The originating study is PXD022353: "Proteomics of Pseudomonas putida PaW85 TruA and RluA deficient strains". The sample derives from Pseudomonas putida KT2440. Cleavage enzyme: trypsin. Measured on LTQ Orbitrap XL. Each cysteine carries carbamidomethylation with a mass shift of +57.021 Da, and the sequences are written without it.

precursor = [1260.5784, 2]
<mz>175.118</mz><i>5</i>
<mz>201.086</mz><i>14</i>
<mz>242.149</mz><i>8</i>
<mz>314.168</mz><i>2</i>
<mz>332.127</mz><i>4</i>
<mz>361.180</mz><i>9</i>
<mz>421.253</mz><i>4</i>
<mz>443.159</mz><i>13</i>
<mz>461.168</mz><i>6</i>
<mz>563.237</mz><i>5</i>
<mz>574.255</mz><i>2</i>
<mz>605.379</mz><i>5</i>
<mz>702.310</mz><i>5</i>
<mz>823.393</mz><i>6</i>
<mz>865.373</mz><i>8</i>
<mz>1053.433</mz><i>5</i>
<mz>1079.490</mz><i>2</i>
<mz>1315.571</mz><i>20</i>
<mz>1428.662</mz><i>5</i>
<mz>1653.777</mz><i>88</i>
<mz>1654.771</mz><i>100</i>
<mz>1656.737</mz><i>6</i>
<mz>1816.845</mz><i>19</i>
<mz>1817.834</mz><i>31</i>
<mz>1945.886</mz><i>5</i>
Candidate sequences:
1) EM(+15.99)ADLKYPQIYVDDLFSDADR (90%)
Modified residues: oxidation on M2; Chemical formula: C111H166N26O39S; Calculated mass: 2519.1526 Da; Error: -4.1 ppm; Intensity explained: 80%; Bond coverage: 9 of 20; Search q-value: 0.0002; Observed mass: 2519.142 Da; Residues whose order the peaks leave open: E1-K6, P8-Q9, Y11-V12, L15-F16, S17-D18, A19-D20
Annotated peaks: 1654.771 is y14 M+1, 1653.777 is y14, 1817.834 is y15 M+1, 1315.571 is y11, 1816.845 is y15, 361.180 is y3, 242.149 is internal QI, 823.393 is y7, 1428.662 is y12, 175.118 is y1, 1053.433 is y9, 563.237 is y5